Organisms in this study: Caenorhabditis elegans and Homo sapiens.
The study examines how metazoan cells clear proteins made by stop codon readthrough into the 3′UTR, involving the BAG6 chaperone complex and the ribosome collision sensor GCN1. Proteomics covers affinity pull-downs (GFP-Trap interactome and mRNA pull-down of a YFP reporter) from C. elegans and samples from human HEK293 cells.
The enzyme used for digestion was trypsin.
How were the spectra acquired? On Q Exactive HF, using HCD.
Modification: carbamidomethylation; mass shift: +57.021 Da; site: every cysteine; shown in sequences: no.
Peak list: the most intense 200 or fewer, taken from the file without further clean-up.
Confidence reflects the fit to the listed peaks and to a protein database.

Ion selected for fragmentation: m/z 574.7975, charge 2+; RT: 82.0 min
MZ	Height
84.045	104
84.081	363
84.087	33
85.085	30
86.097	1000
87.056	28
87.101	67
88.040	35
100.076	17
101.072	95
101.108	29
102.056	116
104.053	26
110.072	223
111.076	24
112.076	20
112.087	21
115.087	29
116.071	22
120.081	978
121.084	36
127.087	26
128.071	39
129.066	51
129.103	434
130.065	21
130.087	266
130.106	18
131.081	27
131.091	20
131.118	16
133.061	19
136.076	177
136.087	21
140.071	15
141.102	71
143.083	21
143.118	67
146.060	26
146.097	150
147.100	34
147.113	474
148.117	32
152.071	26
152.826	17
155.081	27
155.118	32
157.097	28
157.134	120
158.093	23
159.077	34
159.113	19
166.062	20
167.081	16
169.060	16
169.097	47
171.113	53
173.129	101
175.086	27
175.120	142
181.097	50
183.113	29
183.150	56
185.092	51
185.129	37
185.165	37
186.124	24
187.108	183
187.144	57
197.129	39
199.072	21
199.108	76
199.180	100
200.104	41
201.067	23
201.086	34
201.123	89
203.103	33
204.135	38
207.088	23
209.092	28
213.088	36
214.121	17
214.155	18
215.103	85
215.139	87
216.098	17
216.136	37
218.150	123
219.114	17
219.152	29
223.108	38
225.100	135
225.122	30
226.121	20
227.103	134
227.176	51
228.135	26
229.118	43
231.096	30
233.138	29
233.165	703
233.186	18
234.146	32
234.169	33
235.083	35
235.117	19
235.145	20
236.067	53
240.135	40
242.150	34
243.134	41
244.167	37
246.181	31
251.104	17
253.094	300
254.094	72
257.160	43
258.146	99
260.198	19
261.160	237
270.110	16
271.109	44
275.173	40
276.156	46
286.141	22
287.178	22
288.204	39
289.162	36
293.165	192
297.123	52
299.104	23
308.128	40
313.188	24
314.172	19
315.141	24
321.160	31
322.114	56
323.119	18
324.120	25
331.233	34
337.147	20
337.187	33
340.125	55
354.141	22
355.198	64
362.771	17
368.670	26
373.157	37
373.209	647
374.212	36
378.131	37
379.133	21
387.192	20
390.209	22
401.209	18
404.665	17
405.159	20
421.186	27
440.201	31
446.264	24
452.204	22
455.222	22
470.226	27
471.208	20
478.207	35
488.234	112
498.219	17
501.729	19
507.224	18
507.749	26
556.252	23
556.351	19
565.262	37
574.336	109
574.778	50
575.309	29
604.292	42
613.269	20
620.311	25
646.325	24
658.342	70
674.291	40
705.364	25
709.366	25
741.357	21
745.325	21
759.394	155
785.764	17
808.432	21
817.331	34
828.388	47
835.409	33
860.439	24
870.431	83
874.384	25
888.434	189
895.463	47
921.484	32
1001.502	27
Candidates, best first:
1) FLETGIDPEK, probability 0.99
Formula: C52H81N11O18 | Error: +3.8 ppm | Backbone bonds with an ion: 7 of 9 | Neutral mass: 1147.580 Da | Order not fixed by the main ion series: F1-L2, G5-I6
Ions assigned: 86.097 imm L/I | 120.081 imm F | 233.165 a2 | 373.209 y3 | 147.113 y1 | 129.103 y1-H2O | 84.081 imm K-NH3 | 130.087 y1-NH3 | 261.160 b2 | 888.434 y8 | 759.394 y7 | 227.103 int. PE | 102.056 imm E | 488.234 y4 | 84.045 imm E-H2O | 258.146 y2-H2O | 201.123 int. ID-CO | 215.139 int. LE-CO | 199.108 int. PE-CO | 658.342 y6 | 87.101 imm L/I isotope | 143.118 int. GI-CO | 355.198 y3-H2O | 171.113 int. GI | 185.092 int. DP-CO | 276.156 y2 | 229.118 int. ID | 243.134 int. LE | 121.084 imm F isotope | 374.212 y3 isotope | 213.088 int. DP | 88.040 imm D | 159.077 int. TG | 203.103 int. ET-CO | 234.169 a2 isotope | 148.117 y1 isotope | 321.160 y6-NH3++ | 225.122 int. LE-H2O | 231.096 int. ET | 85.085 imm K-NH3 isotope | 101.108 imm K | 209.092 int. PE-H2O | 131.081 int. TG-CO | 470.226 y4-H2O | 286.141 int. GID | 131.091 y1-NH3 isotope | 471.208 y4-NH3 | 130.106 y1-H2O isotope